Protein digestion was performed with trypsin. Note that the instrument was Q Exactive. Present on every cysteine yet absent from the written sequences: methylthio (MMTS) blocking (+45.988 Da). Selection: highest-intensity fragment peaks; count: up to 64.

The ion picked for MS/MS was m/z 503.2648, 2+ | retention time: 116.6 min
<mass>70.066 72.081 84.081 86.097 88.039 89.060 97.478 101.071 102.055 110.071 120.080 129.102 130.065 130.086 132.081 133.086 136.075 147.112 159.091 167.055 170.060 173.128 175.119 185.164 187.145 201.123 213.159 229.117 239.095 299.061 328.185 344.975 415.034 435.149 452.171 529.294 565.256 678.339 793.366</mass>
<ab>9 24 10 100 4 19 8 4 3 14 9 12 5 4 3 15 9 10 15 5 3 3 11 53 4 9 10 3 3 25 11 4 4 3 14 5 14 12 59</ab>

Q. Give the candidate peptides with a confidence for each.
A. LVDILCQR
Estimated confidence: confident

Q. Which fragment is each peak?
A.
72.081,imm(V)
86.097,imm(L/I)
88.039,imm(D)
101.071,imm(Q)
175.119,y1
185.164,a2
201.123,internal DI-CO
213.159,b2
229.117,internal DI
328.185,b3
435.149,y3-NH3
452.171,y3
565.256,y4
678.339,y5
793.366,y6

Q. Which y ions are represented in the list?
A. y1, y3, y4, y5 and y6.

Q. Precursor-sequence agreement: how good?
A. Since the calculated m/z is 503.2646, the error works out to +0.3 ppm.

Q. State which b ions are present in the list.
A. b2 and b3.